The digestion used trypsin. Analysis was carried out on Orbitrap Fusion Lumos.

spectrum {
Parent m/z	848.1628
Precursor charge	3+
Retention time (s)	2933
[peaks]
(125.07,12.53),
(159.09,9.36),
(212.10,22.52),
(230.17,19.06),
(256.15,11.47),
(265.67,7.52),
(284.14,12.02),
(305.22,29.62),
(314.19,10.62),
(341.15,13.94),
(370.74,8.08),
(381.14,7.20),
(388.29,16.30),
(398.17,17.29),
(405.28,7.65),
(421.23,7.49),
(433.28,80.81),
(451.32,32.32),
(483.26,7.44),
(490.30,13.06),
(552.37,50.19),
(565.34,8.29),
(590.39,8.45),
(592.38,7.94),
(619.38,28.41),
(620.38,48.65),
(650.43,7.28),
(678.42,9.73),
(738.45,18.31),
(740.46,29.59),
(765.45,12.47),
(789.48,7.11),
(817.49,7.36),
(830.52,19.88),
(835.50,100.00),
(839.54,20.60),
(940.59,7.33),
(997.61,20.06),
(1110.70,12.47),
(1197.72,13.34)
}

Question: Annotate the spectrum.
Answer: 451.32 is y1; 552.37 is y2; 738.45 is y3; 835.50 is y4; 433.28 is b1; 740.46 is b4; 839.54 is b5; 940.59 is b6; 997.61 is b7; 1110.70 is b8; 1197.72 is b9; 817.49 is y4-H2O; 405.28 is a1; 212.10 is internal PN; 256.15 is internal PW-CO; 284.14 is internal PW; 341.15 is internal PNE; 398.17 is internal PNEG; 565.34 is internal PPLVTG; 159.09 is imm. W; 305.22 is cleaved tag

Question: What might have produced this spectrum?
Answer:
- (tmtpro)-QPPLVTGISPNEGIPWTK(tmtpro)	99%